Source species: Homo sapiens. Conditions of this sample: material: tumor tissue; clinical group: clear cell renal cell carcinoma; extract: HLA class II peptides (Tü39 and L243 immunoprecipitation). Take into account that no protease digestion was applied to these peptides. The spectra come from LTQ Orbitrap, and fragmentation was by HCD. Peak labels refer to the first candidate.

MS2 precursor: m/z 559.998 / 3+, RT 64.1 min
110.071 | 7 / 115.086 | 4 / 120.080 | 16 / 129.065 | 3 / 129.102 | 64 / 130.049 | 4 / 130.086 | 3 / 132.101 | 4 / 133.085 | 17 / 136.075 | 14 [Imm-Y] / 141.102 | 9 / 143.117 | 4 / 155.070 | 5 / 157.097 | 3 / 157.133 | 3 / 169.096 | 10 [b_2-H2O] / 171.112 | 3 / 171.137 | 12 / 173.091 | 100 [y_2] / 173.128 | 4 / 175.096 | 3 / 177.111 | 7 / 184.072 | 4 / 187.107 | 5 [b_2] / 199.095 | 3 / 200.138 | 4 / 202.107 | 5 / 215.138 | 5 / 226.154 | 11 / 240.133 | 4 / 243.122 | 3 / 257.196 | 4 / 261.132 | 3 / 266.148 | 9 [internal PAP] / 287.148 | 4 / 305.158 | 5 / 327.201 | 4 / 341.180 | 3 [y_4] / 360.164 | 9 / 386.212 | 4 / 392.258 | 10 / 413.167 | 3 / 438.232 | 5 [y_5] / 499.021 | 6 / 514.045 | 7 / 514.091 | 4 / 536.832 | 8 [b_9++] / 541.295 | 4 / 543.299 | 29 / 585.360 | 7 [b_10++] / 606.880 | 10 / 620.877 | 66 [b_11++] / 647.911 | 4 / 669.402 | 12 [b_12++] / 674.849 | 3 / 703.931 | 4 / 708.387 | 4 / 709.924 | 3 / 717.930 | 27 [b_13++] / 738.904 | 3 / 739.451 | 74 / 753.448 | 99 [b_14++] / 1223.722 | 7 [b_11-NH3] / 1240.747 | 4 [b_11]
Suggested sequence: VSRLRAYLLPAPPAPG
Probability: 0.90
Modified residues: none
Calculated mass: 1676.9726 Da
Cleavages seen: 7 of 15
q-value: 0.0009
From protein: Insulin-like growth factor-binding protein 3 (IGFBP3, P17936)
Position in protein: 120-135
Protein's organism: Homo sapiens
Order not fixed by the main ion series: V1-S2, R3-L9, P15-G16